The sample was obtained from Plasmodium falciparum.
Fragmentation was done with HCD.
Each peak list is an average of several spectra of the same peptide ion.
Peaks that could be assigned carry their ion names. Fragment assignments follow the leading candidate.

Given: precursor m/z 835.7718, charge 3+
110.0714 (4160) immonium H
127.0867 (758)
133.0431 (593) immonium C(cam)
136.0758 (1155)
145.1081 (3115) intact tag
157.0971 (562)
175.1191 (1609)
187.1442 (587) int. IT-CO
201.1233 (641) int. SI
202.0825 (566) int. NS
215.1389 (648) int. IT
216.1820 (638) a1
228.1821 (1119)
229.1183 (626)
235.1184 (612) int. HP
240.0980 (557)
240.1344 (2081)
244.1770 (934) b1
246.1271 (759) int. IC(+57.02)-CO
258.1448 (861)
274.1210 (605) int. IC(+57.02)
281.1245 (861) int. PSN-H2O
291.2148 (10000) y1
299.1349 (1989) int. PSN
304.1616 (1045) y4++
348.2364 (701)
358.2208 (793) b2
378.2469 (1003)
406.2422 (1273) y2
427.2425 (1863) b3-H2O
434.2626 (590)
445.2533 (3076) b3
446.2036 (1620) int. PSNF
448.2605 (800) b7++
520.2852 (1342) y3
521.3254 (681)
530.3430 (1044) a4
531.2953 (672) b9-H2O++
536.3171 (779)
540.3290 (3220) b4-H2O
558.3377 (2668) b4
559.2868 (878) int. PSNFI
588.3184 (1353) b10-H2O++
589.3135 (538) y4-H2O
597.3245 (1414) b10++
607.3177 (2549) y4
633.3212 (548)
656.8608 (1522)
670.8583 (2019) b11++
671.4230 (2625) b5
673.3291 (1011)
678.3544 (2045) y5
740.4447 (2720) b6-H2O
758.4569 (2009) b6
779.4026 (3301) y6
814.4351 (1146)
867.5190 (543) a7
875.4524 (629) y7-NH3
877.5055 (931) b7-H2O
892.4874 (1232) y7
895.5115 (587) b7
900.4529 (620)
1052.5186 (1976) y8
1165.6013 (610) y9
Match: (+144.10)-VNSIISHPSNFIC(+57.02)ITASNDK(+144.10) (prob. 0.99)
Modified residues: an iTRAQ 4-plex tag on the N-terminus, carbamidomethylation on C13 and an iTRAQ 4-plex tag on K20 | Elemental formula: C103[13C]6H177N29[15N]2O34S | Calculated mass: 2504.2937 Da | Share of listed intensity explained: 81% | Backbone bonds with an ion: 17 of 19 | Stretches of unproven order: P8-N10